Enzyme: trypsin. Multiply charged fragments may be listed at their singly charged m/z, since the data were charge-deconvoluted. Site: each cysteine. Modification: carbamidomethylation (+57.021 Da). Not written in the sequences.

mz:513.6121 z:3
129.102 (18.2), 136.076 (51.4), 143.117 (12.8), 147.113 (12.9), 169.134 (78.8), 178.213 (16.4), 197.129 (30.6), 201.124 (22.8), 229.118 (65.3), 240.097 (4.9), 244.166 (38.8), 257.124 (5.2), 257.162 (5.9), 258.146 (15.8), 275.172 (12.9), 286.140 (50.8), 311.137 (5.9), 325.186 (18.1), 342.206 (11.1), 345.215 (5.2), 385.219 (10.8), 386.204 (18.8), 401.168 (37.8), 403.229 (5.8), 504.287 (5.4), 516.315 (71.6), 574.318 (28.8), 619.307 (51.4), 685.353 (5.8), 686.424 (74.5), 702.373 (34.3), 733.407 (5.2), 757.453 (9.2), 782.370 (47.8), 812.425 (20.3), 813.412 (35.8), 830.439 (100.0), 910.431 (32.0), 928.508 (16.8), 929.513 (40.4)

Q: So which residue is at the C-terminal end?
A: Lysine [K].

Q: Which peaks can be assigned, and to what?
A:
129.102: y1-H2O
136.076: Imm-Y
147.113: y1
257.162: y2-H2O
258.146: y2-NH3
275.172: y2
385.219: y3-H2O
386.204: y3-NH3
403.229: y3
504.287: b4
516.315: y4
619.307: b5
686.424: y6
757.453: y7
782.370: b6
910.431: b8

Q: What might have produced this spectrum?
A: KVFEDYAGIIQQK
How sure: near certain, 99%

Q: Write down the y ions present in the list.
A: y1, y2, y3, y4, y6 and y7.

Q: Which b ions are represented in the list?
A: b4, b5, b6 and b8.